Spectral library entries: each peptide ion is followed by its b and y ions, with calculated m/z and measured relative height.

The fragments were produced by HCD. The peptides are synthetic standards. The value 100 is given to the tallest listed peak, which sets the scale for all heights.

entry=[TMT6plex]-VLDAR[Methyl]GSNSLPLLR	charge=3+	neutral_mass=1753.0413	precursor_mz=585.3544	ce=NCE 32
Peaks
175.119 ... 8 "y1"
329.239 ... 2 "b1"
399.755 ... 1 "b5++"
498.340 ... 4 "y4"
557.350 ... 45 "b3"
572.320 ... 3 "b9++"
599.357 ... 100 "y11++"
628.387 ... 2 "b4"
628.862 ... 6 "b10++"
677.388 ... 2 "b11++"
713.412 ... 2 "y13++"
733.930 ... 7 "b12++"
790.472 ... 4 "b13++"
956.552 ... 2 "y9"
END

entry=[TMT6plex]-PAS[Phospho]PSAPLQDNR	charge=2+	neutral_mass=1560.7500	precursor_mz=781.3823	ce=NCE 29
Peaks
175.119 ... 15 "y1"
289.162 ... 100 "y2"
327.223 ... 2 "b1"
398.260 ... 26 "b2"
404.189 ... 6 "y3"
532.247 ... 3 "y4"
565.258 ... 4 "b3"
645.331 ... 2 "y5"
813.421 ... 11 "y7"
820.380 ... 8 "b6"
900.453 ... 2 "y8"
997.506 ... 79 "y9"
1030.517 ... 2 "b8"
1273.603 ... 9 "b10"
END

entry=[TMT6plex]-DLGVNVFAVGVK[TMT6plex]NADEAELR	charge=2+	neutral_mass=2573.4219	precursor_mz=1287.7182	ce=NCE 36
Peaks
175.119 ... 47 "y1"
288.203 ... 66 "y2"
345.197 ... 93 "b1"
458.281 ... 41 "b2"
488.283 ... 40 "y4"
515.303 ... 76 "b3"
614.371 ... 58 "b4"
617.325 ... 99 "y5"
728.414 ... 100 "b5"
732.352 ... 8 "y6"
803.389 ... 10 "y7"
827.482 ... 67 "b6"
917.432 ... 14 "y8"
974.551 ... 43 "b7"
979.559 ... 5 "b15++"
1045.588 ... 48 "b8"
1115.623 ... 6 "y19++"
1144.656 ... 37 "b9"
1200.662 ... 8 "b19++"
1201.678 ... 24 "b10"
1274.690 ... 21 "y9"
1430.780 ... 33 "y11"
1529.849 ... 9 "y12"
1600.886 ... 14 "y13"
1747.954 ... 12 "y14"
END

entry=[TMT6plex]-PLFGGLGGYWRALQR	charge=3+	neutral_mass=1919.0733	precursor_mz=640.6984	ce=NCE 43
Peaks
175.119 ... 100 "y1"
303.178 ... 10 "y2"
322.204 ... 2 "y5++"
327.223 ... 3 "b1"
416.262 ... 11 "y3"
440.307 ... 69 "b2"
487.299 ... 42 "y4"
525.286 ... 3 "y8++"
553.796 ... 3 "y9++"
587.375 ... 21 "b3"
610.338 ... 5 "y10++"
643.400 ... 4 "y5"
644.397 ... 36 "b4"
667.360 ... 8 "y12++"
701.418 ... 84 "b5"
717.398 ... 6 "b11++"
740.894 ... 12 "y13++"
797.436 ... 5 "y14++"
814.502 ... 9 "b6"
871.524 ... 15 "b7"
873.488 ... 6 "b14++"
928.545 ... 19 "b8"
1091.609 ... 8 "b9"
1106.585 ... 5 "y9"
1276.691 ... 3 "y11"
1333.712 ... 4 "y12"
1480.781 ... 4 "y13"
END

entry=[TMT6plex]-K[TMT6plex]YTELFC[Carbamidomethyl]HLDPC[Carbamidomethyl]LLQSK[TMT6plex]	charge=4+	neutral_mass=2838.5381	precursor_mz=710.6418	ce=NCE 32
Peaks
294.218 ... 2 "b1++"
375.749 ... 2 "b2++"
376.276 ... 29 "y1"
426.273 ... 2 "b3++"
463.308 ... 62 "y2"
490.794 ... 20 "b4++"
513.279 ... 14 "b8+++"
537.813 ... 9 "y7++"
547.337 ... 31 "b5++"
550.974 ... 7 "b9+++"
587.428 ... 3 "b1"
589.316 ... 100 "b10+++"
591.366 ... 67 "y3"
620.871 ... 42 "b6++"
621.667 ... 4 "b11+++"
675.011 ... 18 "b12+++"
700.886 ... 66 "b7++"
704.450 ... 49 "y4"
712.706 ... 3 "b13+++"
769.416 ... 26 "b8++"
817.534 ... 20 "y5"
825.958 ... 8 "b9++"
851.539 ... 3 "b3"
883.471 ... 62 "b10++"
977.565 ... 8 "y6"
980.582 ... 7 "b4"
1012.013 ... 3 "b12++"
1068.555 ... 2 "b13++"
1074.618 ... 31 "y7"
1093.666 ... 7 "b5"
1189.645 ... 7 "y8"
1240.734 ... 9 "b6"
1400.765 ... 7 "b7"
END

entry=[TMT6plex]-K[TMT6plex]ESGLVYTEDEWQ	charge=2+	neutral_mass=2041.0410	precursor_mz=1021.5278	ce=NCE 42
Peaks
147.076 ... 42 "y1"
333.156 ... 16 "y2"
536.842 ... 100 "b6++"
587.428 ... 37 "b1"
618.374 ... 31 "b7++"
668.897 ... 8 "b8++"
716.471 ... 26 "b2"
733.419 ... 5 "b9++"
790.932 ... 15 "b10++"
803.503 ... 13 "b3"
860.524 ... 44 "b4"
973.608 ... 56 "b5"
1072.677 ... 27 "b6"
1235.740 ... 5 "b7"
1580.857 ... 5 "b10"
END

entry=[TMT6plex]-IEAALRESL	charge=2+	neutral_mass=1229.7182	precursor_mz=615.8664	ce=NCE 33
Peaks
132.102 ... 17 "y1"
219.134 ... 42 "y2"
343.254 ... 82 "b1"
348.177 ... 5 "y3"
442.282 ... 80 "b6++"
472.297 ... 59 "b2"
504.278 ... 8 "y4"
506.803 ... 50 "b7++"
543.334 ... 34 "b3"
550.319 ... 45 "b8++"
614.371 ... 100 "b4"
617.362 ... 22 "y5"
688.399 ... 11 "y6"
727.455 ... 40 "b5"
759.436 ... 42 "y7"
888.479 ... 55 "y8"
END

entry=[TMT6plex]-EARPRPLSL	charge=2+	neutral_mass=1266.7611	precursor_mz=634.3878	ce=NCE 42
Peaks
132.102 ... 16 "y1"
219.134 ... 42 "y2"
332.218 ... 11 "y3"
359.213 ... 100 "b1"
420.256 ... 53 "b5++"
429.271 ... 42 "y4"
430.250 ... 37 "b2"
455.285 ... 95 "y8++"
468.782 ... 11 "b6++"
525.325 ... 32 "b7++"
568.841 ... 47 "b8++"
585.372 ... 5 "y5"
586.351 ... 21 "b3"
682.425 ... 84 "y6"
683.404 ... 32 "b4"
838.526 ... 5 "y7"
839.505 ... 11 "b5"
909.563 ... 21 "y8"
END

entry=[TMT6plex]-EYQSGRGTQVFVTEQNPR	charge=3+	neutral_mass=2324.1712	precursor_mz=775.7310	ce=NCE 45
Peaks
175.119 ... 100 "y1"
272.172 ... 45 "y2"
359.213 ... 39 "b1"
386.215 ... 11 "y3"
495.754 ... 7 "y8++"
514.273 ... 32 "y4"
522.276 ... 25 "b2"
618.812 ... 36 "b9++"
643.316 ... 9 "y5"
650.335 ... 33 "b3"
668.346 ... 34 "b10++"
737.367 ... 20 "b4"
741.881 ... 34 "b11++"
744.363 ... 29 "y6"
791.415 ... 12 "b12++"
794.388 ... 15 "b5"
843.432 ... 23 "y7"
990.500 ... 36 "y8"
1089.569 ... 14 "y9"
1108.558 ... 7 "b8"
1217.627 ... 11 "y10"
1318.675 ... 6 "y11"
1375.696 ... 13 "y12"
END

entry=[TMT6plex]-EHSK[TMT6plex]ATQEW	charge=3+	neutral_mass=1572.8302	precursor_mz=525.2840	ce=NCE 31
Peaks
205.097 ... 26 "y1"
248.639 ... 6 "b2++"
292.156 ... 2 "b3++"
334.140 ... 4 "y2"
359.213 ... 7 "b1"
470.784 ... 27 "b4++"
496.272 ... 7 "b2"
506.303 ... 36 "b5++"
556.827 ... 53 "b6++"
620.856 ... 69 "b7++"
685.377 ... 100 "b8++"
END

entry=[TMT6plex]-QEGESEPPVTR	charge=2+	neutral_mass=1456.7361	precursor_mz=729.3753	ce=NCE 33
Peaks
175.119 ... 20 "y1"
276.167 ... 2 "y2"
358.229 ... 19 "b1"
487.271 ... 15 "b2"
569.341 ... 100 "y5"
673.335 ... 18 "b4"
698.383 ... 3 "y6"
760.367 ... 10 "b5"
785.415 ... 10 "y7"
889.410 ... 85 "b6"
914.458 ... 3 "y8"
971.479 ... 19 "y9"
1100.522 ... 17 "y10"
1182.584 ... 4 "b9"
1283.632 ... 4 "b10"
END

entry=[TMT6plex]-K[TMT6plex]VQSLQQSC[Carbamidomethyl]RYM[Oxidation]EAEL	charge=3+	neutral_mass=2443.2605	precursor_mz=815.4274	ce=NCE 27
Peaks
132.102 ... 17 "y1"
261.145 ... 17 "y2"
294.218 ... 17 "b1++"
332.182 ... 11 "y3"
343.752 ... 17 "b2++"
407.781 ... 44 "b3++"
451.297 ... 44 "b4++"
461.224 ... 11 "y4"
507.839 ... 72 "b5++"
571.869 ... 100 "b6++"
635.898 ... 67 "b7++"
679.414 ... 28 "b8++"
759.429 ... 17 "b9++"
837.480 ... 22 "b10++"
901.587 ... 6 "b4"
919.011 ... 17 "b11++"
927.424 ... 6 "y7"
992.529 ... 11 "b12++"
1014.671 ... 6 "b5"
1057.050 ... 22 "b13++"
1087.455 ... 6 "y8"
1092.569 ... 44 "b14++"
1157.090 ... 22 "b15++"
1174.487 ... 17 "y9"
1302.545 ... 11 "y10"
1430.604 ... 11 "y11"
END